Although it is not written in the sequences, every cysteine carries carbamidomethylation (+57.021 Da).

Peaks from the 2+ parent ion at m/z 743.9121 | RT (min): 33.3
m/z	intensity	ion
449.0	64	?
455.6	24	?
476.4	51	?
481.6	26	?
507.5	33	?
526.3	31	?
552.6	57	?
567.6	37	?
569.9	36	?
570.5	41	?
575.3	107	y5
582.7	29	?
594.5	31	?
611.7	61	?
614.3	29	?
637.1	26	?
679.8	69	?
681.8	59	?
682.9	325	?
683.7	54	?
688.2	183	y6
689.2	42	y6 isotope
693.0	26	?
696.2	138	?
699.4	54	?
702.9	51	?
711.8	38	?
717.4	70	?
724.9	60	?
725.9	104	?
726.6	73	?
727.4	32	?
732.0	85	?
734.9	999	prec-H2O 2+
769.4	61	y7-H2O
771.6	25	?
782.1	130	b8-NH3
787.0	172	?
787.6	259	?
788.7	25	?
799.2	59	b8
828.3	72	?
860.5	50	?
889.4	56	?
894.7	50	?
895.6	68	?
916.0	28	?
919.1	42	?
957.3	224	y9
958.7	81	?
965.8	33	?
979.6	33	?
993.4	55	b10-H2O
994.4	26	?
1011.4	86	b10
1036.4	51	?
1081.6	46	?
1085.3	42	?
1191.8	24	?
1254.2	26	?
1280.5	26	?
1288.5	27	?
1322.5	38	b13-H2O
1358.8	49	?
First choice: QSGEQGIVLVDTIK
Conf.: 99%
Close rivals: -
Modified residues: none; Precursor error: +3.9 ppm; Explained intensity: 39%; Taxon: Trichococcus patagoniensis; Measured neutral mass: 1485.810 Da; Residues whose order the peaks leave open: Q1-Q5, G6-V8, D11-K14

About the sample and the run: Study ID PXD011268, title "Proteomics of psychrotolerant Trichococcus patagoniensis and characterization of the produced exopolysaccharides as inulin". The biological source of the sample is Trichococcus patagoniensis. The sample: strain: DSM 18806T; material: cells; treatment: growth at 30 °C; extract: French press lysate, in-gel tryptic digest; fraction: gel slice d. The sample was digested using trypsin. Instrument = LTQ Orbitrap; fragmentation = CID. Fragment masses are of low resolution, good to about 0.5 m/z.